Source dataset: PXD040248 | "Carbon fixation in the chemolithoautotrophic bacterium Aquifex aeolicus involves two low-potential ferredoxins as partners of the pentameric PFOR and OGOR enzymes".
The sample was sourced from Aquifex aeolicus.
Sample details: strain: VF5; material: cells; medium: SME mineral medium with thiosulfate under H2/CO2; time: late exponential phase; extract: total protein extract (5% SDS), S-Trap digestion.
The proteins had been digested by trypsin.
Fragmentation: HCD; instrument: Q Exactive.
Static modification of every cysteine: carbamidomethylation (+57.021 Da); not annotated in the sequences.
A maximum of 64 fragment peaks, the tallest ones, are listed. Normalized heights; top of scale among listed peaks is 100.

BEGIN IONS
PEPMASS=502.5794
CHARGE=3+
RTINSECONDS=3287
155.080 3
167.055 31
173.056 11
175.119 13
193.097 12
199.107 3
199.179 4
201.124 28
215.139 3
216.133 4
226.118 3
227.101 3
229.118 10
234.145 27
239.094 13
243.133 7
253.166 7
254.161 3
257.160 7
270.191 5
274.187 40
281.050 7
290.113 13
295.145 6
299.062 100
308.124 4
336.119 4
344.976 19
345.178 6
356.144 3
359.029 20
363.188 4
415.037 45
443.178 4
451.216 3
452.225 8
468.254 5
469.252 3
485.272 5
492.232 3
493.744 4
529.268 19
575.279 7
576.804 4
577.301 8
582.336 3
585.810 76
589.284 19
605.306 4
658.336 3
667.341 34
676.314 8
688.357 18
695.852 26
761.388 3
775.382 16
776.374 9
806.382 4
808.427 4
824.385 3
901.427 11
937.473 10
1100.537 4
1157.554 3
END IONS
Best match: N[Deamidated]GYLRPQSPEESK
Confidence: almost certain, 99%
Mods: deamidation on N1
Formula: C64H100N18O24
Theoretical neutral mass: 1504.7158 Da
Precursor mass error: +0.4 ppm
Explained intensity: 37%
Bond coverage: 10 of 12
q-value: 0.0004
Fragment matches: b2 173.056, y2-H2O 216.133, y2 234.145, y5++ 295.145, a3 308.124, b3 336.119, y3-H2O 345.178, internal PEE 356.144, y3 363.188, internal SPEE 443.178, y8++ 451.216, internal RPQS 469.252, y4 492.232, y9++ 529.268, y10-H2O++ 576.804, y10-NH3++ 577.301, y10++ 585.810, y5 589.284, b5 605.306, y11-H2O++ 658.336, y11++ 667.341, y6 676.314, y12++ 695.852, y8 901.427